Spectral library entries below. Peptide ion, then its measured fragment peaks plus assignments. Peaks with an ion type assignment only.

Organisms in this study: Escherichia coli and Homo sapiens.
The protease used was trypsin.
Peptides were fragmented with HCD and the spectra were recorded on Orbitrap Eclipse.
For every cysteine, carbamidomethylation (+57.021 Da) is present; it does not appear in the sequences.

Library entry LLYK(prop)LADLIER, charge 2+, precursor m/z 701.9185
> 829.4775 | 999 y7
> 716.3939 | 839 y6
> 199.1805 | 717 a2
> 136.0757 | 655 Imm-Y
> 227.1754 | 553 b2
> 348.1920 | 473 int YK(prop)
> 530.3304 | 375 y4
> 1013.5975 | 337 y8
> 461.2762 | 312 int LYK(prop)
> 175.1189 | 288 y1
> 645.3570 | 267 y5
> 1176.6599 | 201 y9
> 304.1619 | 147 y2
> 574.3600 | 145 b4
> 417.2462 | 119 y3
> 270.2178 | 87 int K(prop)L-28
> 298.2128 | 77 int K(prop)L
> 588.8354 | 75 y9^2+
> 249.1600 | 65 int LY-28
> 390.2389 | 57 b3
> 300.1556 | 56 int LAD
> 507.3035 | 52 y8^2+
> 287.1356 | 42 y2-17
> 413.2398 | 42 int LADL
> 277.1549 | 33 int LY
> 400.2198 | 31 y3-17
> 369.2499 | 31 int K(prop)LA
> 243.1340 | 31 int IE
Est. probability: 90%

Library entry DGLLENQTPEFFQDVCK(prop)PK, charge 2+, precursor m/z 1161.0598
> 1450.7018 | 999 y11
> 286.1395 | 502 b3
> 244.1652 | 280 y2
> 588.3173 | 258 y4
> 1551.7522 | 203 y12
> 243.1085 | 186 int NQ
> 687.3851 | 185 y5
> 1077.5397 | 176 y8
> 428.2864 | 174 y3
> 764.3241 | 162 int PEFFQD
> 930.4716 | 142 y7
> 244.0926 | 134 int EN
> 226.0819 | 132 int EN-18
> 1224.6099 | 132 y9
> 802.4127 | 129 y6
> 129.1019 | 119 y1-18
> 399.2240 | 112 b4
> 243.1336 | 104 int LE
> 374.1705 | 103 int PEF
> 344.1566 | 94 int NQT
> 147.1125 | 90 y1
> 357.1768 | 89 int LEN
> 871.4152 | 84 b8
> 258.1447 | 83 a3
> 854.3915 | 82 b8-17
> 354.1405 | 81 int ENQ-18
> 528.2673 | 80 b5
> 770.3685 | 77 b7
> 227.1026 | 76 int PE
> 753.3412 | 75 b7-17
> 372.1513 | 69 int ENQ
> 500.2720 | 64 a5
Est. probability: 90%